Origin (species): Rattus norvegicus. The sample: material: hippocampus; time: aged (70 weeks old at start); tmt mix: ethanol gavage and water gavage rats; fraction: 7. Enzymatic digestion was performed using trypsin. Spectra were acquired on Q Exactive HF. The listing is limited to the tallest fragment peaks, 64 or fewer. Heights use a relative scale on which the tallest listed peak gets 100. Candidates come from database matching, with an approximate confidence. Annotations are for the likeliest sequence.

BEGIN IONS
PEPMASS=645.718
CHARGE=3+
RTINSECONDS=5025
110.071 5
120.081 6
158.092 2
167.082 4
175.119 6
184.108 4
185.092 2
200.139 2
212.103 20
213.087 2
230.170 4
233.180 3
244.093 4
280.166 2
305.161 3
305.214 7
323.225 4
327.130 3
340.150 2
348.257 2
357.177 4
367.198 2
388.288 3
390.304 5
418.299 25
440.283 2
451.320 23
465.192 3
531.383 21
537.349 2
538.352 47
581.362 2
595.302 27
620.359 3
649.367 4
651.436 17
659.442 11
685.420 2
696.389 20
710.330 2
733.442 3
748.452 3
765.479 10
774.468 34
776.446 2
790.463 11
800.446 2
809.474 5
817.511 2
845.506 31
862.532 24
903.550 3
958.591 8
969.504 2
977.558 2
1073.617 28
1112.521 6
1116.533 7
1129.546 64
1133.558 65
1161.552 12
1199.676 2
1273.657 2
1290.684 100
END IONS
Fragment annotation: 538.352 = y2, 774.468 = b4, 845.506 = b5, 1073.617 = b7, 418.299 = b1, 862.532 = y5, 451.320 = y1, 531.383 = b2, 651.436 = y3, 659.442 = b3, 765.479 = y4, 958.591 = b6, 305.214 = cleaved tag, 390.304 = a1, 357.177 = int(LQD), 748.452 = y4-NH3, 327.130 = int(DPN), 977.558 = y6, 817.511 = a5
First choice: (+304.21)-ILQDALDPNLSK(+304.21)
ID confidence: 0.99
Bond coverage: 11 of 11
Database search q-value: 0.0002
Protein match: Pentatricopeptide repeat-containing protein 2, mitochondrial (Ptcd2, A0A8I5ZPV5)
Protein positions: 298-309
Precursor neutral mass: 1934.132 Da
Probably co-isolated: (+304.21)-ISDLGLAC(+57.02)DFSK(+304.21) [z=3] - 620.359 = b3, 685.420 = y3, 733.442 = b4, 790.463 = b5, 800.446 = y4, 903.550 = b6